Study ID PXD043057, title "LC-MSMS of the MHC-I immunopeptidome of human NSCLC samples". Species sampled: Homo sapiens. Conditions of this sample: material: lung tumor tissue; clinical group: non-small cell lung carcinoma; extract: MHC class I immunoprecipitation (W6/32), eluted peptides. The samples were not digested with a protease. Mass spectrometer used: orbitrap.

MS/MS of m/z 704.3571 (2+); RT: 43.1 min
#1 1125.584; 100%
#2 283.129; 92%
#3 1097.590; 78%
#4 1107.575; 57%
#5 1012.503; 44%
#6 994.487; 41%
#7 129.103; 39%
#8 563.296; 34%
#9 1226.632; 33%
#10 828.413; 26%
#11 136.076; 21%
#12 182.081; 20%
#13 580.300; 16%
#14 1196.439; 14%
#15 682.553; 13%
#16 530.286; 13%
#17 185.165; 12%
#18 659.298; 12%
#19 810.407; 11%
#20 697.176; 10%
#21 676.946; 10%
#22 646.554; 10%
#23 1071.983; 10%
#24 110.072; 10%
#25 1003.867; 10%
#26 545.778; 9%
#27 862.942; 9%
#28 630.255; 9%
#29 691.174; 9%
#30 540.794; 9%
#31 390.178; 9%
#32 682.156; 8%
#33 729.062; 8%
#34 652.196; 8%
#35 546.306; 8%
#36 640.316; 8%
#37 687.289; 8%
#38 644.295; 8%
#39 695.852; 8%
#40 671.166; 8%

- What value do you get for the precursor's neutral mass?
  1406.700 Da, obtained as 2 × (m/z − 1.00728).

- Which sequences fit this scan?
  KRMNPNSPSITY
Probability: 0.99

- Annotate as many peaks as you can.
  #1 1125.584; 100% [b10]
#2 283.129; 92% [y2]
#3 1097.590; 78% [a10]
#4 1107.575; 57% [b10-H2O]
#5 1012.503; 44% [b9]
#6 994.487; 41% [b9-H2O]
#7 129.103; 39% [none]
#8 563.296; 34% [b10 2+]
#9 1226.632; 33% [b11]
#10 828.413; 26% [b7]
#11 136.076; 21% [immonium Y]
#12 182.081; 20% [y1]
#13 580.300; 16% [y5]
#14 1196.439; 14% [none]
#15 682.553; 13% [none]
#16 530.286; 13% [b4]
#17 185.165; 12% [none]
#18 659.298; 12% [none]
#19 810.407; 11% [b7-H2O]
#20 697.176; 10% [none]
#21 676.946; 10% [none]
#22 646.554; 10% [none]
#23 1071.983; 10% [none]
#24 110.072; 10% [none]
#25 1003.867; 10% [none]
#26 545.778; 9% [none]
#27 862.942; 9% [none]
#28 630.255; 9% [none]
#29 691.174; 9% [none]
#30 540.794; 9% [none]
#31 390.178; 9% [none]
#32 682.156; 8% [none]
#33 729.062; 8% [none]
#34 652.196; 8% [none]
#35 546.306; 8% [none]
#36 640.316; 8% [none]
#37 687.289; 8% [none]
#38 644.295; 8% [none]
#39 695.852; 8% [none]
#40 671.166; 8% [none]

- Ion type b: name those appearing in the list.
  b4, b7, b9, b10 and b11.